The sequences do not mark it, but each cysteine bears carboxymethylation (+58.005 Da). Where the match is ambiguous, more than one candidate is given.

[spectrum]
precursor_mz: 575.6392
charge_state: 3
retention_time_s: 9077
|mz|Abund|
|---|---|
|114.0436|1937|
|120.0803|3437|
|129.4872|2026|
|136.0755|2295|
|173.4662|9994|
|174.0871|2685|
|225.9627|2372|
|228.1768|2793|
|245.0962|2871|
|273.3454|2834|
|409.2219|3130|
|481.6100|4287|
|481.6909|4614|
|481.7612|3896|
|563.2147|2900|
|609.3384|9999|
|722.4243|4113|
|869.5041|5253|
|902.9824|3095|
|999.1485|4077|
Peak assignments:
mz,ion
409.2219,y3 +FSR
609.3384,y5 +SL
722.4243,y6 +L
869.5041,y7 +F
174.0871,a2
120.0803,immonium F
Putative IDs:
- NSPLTVPM[+15.9949]FLSLFSR, fairly confident, 90%
Mods: oxidation on M8
Elemental formula: C79H125N19O22S
Error: -0.6 ppm
Share of listed intensity explained: 36%
Backbone bonds with an ion: 4 of 14
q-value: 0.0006
Organism: Homo sapiens
Neutral mass: 1723.896 Da

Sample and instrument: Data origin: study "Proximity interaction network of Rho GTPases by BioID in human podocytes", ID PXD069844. Sample: Homo sapiens. The proteins had been digested by trypsin. MS instrument: Orbitrap Fusion.